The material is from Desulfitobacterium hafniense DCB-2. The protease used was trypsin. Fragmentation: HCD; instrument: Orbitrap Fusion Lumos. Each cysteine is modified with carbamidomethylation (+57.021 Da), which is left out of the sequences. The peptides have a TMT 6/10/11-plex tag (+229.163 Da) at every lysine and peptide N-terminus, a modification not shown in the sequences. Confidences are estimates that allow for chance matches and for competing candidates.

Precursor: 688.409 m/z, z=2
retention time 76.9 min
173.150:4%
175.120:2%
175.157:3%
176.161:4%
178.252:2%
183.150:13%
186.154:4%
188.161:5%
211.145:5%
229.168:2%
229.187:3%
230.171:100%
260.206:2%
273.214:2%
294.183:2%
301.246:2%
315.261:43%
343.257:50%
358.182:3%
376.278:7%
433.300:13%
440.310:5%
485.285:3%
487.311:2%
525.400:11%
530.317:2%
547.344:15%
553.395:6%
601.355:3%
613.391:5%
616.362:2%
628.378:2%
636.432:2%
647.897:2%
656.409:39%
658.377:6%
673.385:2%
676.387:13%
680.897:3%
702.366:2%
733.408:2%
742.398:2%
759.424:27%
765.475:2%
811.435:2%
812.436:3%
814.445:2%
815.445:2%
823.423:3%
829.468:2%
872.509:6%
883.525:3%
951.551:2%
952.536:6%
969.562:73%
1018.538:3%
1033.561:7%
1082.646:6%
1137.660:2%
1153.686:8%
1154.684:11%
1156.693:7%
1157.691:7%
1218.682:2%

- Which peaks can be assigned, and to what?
  230.171 [intact tag], 315.261 [a_1], 343.257 [b_1], 358.182 [int(PIM[+15.9949])], 376.278 [y_1], 433.300 [y_2], 440.310 [b_2], 525.400 [a_3], 530.317 [y_3-NH3], 547.344 [y_3], 553.395 [b_3], 636.432 [b_4-CH4SO], 656.409 [prec-CH4SO²⁺], 658.377 [y_4-H2O], 676.387 [y_4], 759.424 [y_5-CH4SO], 765.475 [b_5-CH4SO], 823.423 [y_5], 829.468 [b_5], 872.509 [y_6-CH4SO], 969.562 [y_7-CH4SO], 1033.561 [y_7]

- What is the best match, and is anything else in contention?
  LPIM[+15.9949]ENGK [very strong, 99%]

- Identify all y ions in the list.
  y1, y2, y3, y4, y5 and y7.

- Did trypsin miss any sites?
  No site was missed.